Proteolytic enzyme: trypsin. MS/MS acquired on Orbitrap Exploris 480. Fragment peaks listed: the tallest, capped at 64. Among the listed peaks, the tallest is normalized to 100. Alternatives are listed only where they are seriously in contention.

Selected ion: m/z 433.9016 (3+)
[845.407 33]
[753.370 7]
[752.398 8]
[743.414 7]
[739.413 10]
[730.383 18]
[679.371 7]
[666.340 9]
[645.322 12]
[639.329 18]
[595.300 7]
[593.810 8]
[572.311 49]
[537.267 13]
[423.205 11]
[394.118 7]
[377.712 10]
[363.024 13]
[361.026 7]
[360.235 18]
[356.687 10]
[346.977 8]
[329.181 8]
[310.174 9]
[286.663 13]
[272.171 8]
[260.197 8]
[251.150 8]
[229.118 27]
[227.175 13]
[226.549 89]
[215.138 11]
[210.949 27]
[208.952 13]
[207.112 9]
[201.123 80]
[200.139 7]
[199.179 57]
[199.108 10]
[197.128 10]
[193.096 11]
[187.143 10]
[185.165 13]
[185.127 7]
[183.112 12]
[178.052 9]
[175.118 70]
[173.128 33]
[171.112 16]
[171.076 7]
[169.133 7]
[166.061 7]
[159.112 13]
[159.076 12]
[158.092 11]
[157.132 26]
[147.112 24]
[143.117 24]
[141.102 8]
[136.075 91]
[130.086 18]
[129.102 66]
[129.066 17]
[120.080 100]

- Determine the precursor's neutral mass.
  1298.683 Da = 3 × (m/z − 1.00728).

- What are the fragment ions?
  175.118 [y1+], 360.235 [y3+], 572.311 [y5+], 286.663 [y5++], 730.383 [y7+], 845.407 [y8+], 423.205 [y8++], 537.267 [y10++], 593.810 [y11++], 227.175 [b2+], 158.092 [y1-NH3+], 356.687 [y7-H2O++], 199.179 [a2+]

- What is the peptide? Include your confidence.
  LIDLDGTPDKGR
Confidence: almost certain

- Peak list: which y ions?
  y1, y3, y5, y7, y8, y10 and y11.